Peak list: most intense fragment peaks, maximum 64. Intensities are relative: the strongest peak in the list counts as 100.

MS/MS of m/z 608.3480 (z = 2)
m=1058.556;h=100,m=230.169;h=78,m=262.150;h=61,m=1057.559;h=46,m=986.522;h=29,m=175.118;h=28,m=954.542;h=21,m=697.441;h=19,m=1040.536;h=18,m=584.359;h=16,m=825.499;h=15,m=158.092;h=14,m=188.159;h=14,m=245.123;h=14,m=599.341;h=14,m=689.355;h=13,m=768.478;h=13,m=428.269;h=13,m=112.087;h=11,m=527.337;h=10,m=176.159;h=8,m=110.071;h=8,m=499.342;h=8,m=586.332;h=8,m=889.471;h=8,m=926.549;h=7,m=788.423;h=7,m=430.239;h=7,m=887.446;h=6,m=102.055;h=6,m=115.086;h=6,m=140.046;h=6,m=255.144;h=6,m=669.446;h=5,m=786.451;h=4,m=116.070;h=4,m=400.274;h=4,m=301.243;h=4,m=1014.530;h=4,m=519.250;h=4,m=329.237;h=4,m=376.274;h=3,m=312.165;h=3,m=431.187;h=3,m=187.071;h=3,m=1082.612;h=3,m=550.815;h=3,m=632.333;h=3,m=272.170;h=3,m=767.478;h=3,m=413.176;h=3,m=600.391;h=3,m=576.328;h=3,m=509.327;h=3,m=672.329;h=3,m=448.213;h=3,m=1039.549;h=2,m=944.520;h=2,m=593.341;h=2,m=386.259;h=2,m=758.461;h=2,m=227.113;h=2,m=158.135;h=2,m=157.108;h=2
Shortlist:
- (tmt)-VGLTGQ(deam)TGPR 90%
Modified residues: a TMT 6/10/11-plex tag on the N-terminus and deamidation on Q6; Calculated mass: 1214.6822 Da; Share of listed intensity explained: 28%; Bond coverage: 7 of 9; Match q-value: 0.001; Organism: Nematostella vectensis; Precursor neutral mass: 1214.681 Da
Peaks accounted for: 112.087 is R-NH3 immonium, 157.108 is y1-H2O, 158.092 is y1-NH3, 175.118 is y1, 230.169 is intact tag, 255.144 is y2-NH3, 272.170 is y2, 301.243 is a1, 312.165 is y3-NH3, 329.237 is b1, 386.259 is b2, 430.239 is y4, 499.342 is b3, 599.341 is p-H2O 2+, 600.391 is b4, 758.461 is a6, 786.451 is b6, 887.446 is y9, 944.520 is b8

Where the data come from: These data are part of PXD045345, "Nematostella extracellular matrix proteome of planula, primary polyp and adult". Sample species: Nematostella vectensis. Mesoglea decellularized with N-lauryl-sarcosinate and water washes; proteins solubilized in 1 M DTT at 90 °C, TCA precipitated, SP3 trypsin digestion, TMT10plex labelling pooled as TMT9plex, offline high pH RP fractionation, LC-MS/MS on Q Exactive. Sample details: material: decellularized mesoglea (extracellular matrix). The sample was digested using trypsin. Instrument for these spectra: Q Exactive.